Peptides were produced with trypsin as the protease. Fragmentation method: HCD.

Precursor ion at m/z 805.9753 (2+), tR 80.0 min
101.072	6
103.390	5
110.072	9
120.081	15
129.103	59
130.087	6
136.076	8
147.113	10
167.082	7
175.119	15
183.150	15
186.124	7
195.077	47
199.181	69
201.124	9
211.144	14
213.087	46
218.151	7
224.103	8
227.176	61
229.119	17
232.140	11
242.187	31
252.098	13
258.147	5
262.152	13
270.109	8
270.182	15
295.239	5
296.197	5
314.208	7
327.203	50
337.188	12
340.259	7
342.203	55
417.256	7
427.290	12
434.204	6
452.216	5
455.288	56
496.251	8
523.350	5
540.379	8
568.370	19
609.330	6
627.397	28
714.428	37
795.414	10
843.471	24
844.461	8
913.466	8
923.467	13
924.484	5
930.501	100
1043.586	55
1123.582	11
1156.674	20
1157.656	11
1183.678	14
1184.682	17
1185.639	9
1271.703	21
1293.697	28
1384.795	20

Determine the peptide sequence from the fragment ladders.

Precursor record: m/z 805.9753 | charge 2+ | neutral mass 1609.936 Da.

y ions: C-terminus first, starting mass water plus a proton (19.018):
y1 175.119: +156.101 = R
y2 232.140: +57.021 = G
y3 417.256: +185.116 = K(+57.02)
y5 627.397: +210.141 = a gap that could be L/I + P
y6 714.428: +87.031 = S
y7 843.471: +129.043 = E
y8 930.501: +87.030 = S
y9 1043.586: +113.085 = L/I
y10 1156.674: +113.088 = L/I
y11 1271.703: +115.029 = D
y12 1384.795: +113.092 = L/I
Delta (MH+ - last y): 226.15 = possibly L/I + L/I

The b ladder begins at 1.007 (a proton) and is read from the N-terminus:
b2 227.176: +226.169 = possibly L/I + L/I
b3 340.259: +113.083 = L/I
b4 455.288: +115.029 = D
b5 568.370: +113.082 = L/I

Partial sequence: [226.169]LDLLSES[210.141]K[Carbamidomethyl]GR. Read L as L or I.

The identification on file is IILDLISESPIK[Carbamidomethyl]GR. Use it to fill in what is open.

II weighs 226.168, for the gap of 226.169.
PI weighs 210.137, for the gap of 210.141.
The peptide's calculated mass is 1609.940 Da.

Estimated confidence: good
Peak labels:
175.119: y1
183.150: PI-CO internal
199.181: a2
201.124: IS internal
211.144: PI internal
227.176: b2
229.119: LD internal
232.140: y2
296.197: LIS-H2O internal
314.208: LIS internal
340.259: b3
342.203: ILD internal
417.256: y3
427.290: a4
455.288: b4
540.379: a5
568.370: b5
627.397: y5
714.428: y6
843.471: y7
913.466: y8-NH3
930.501: y8
1043.586: y9
1156.674: y10
1271.703: y11
1384.795: y12